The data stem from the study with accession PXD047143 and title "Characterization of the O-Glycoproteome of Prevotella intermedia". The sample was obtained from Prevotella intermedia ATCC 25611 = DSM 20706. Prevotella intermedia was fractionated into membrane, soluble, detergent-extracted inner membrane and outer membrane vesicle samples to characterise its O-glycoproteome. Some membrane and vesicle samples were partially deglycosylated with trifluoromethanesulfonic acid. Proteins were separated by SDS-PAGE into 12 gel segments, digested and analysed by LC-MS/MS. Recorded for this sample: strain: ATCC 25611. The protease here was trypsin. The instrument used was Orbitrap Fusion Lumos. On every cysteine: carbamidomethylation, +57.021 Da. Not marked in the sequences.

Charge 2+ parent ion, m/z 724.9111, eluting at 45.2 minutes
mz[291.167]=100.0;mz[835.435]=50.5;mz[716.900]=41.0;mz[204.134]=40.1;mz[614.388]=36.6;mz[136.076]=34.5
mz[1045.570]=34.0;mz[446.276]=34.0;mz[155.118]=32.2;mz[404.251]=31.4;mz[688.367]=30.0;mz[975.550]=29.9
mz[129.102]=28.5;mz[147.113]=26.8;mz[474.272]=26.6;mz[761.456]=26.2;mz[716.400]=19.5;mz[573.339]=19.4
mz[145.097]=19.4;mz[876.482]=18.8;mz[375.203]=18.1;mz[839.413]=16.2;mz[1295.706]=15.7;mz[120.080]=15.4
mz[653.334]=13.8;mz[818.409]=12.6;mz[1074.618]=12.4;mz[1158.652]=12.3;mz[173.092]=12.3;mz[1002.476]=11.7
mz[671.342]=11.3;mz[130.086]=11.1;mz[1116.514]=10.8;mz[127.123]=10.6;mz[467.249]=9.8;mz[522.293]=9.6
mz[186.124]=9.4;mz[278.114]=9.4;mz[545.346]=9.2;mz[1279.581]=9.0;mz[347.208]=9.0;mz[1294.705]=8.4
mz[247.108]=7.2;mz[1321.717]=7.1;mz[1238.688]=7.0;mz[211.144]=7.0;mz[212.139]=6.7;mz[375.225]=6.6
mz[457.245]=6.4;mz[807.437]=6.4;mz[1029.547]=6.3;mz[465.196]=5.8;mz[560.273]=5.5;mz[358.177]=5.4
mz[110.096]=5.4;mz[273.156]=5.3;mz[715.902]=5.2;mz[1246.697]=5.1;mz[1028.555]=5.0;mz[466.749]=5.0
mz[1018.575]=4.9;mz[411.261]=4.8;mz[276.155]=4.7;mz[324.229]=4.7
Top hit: [Delta:H(2)C(2)]-KGYVVDFPLISGK [good, 90%]
PTMs: an acetaldehyde adduct on the N-terminus
Precursor error: +0.1 ppm
Matched intensity: 77%
Bond coverage: 12 of 12
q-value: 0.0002
Measured neutral mass: 1447.808 Da
Order not shown by the fragments: none
Identified fragments: 291.167 is y3 | 835.435 is b7 | 204.134 is y2 | 614.388 is y6 | 136.076 is imm(Y) | 1045.570 is b9 | 446.276 is a4 | 155.118 is b1 | 404.251 is y4 | 688.367 is b6 | 975.550 is y9 | 129.102 is y1-H2O | 147.113 is y1 | 474.272 is b4 | 761.456 is y7 | 716.400 is parent-NH3++ | 573.339 is b5 | 876.482 is y8 | 375.203 is b3 | 120.080 is imm(F) | 818.409 is b7-NH3 | 1074.618 is y10 | 1158.652 is b10 | 671.342 is b6-NH3 | 130.086 is y1-NH3 | 127.123 is a1 | 186.124 is y2-H2O | 545.346 is a5 | 347.208 is a3 | 1294.705 is y12 | 211.144 is PL internal | 212.139 is b2 | 457.245 is b4-NH3 | 807.437 is a7 | 358.177 is b3-NH3 | 273.156 is y3-H2O | 715.902 is parent-H2O++ | 466.749 is b8++ | 411.261 is PLIS internal | 324.229 is PLI internal